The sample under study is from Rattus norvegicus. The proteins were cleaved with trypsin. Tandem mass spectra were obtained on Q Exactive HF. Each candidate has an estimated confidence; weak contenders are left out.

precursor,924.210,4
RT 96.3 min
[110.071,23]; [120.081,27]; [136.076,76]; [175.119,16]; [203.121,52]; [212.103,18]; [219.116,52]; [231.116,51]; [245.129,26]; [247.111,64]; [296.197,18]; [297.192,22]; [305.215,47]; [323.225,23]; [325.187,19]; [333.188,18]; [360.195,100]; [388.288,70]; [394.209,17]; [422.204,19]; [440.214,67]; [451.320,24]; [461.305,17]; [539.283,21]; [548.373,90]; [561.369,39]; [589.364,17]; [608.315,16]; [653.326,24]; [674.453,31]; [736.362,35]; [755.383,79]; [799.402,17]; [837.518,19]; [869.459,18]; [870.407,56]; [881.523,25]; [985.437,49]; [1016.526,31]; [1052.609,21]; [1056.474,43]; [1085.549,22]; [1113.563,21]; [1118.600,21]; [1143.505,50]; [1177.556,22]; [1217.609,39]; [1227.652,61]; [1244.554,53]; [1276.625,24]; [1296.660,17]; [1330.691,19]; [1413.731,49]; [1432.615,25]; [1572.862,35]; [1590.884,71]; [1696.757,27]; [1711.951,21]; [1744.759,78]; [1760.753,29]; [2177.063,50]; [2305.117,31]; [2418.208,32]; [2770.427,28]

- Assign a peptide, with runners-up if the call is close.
  M(+15.99)VIPGGIDVNTYLQK(+304.21)PSQGMTSADDFFQGTR (confidence 95%)

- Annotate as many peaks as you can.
  360.20 -> b3, 755.38 -> y6, 1744.76 -> y16, 136.08 -> Imm-Y, 440.21 -> internal-PGGID, 247.11 -> b2, 870.41 -> y7, 1244.55 -> y11, 219.12 -> a2, 1143.51 -> y10, 2177.06 -> y17, 985.44 -> y8, 305.22 -> intact tag, 1056.47 -> y9, 561.37 -> internal-QK(+304.21), 2418.21 -> y19, 674.45 -> internal-LQK(+304.21), 2305.12 -> y18, 120.08 -> Imm-F, 1432.62 -> y13, 1276.63 -> b12, 1113.56 -> b11, 539.28 -> internal-PGGIDV, 837.52 -> internal-YLQK(+304.21), 325.19 -> internal-IPGG, 296.20 -> b3-CH4SO, 333.19 -> y3, 212.10 -> internal-PGG, 799.40 -> b8, 175.12 -> y1, 608.32 -> y5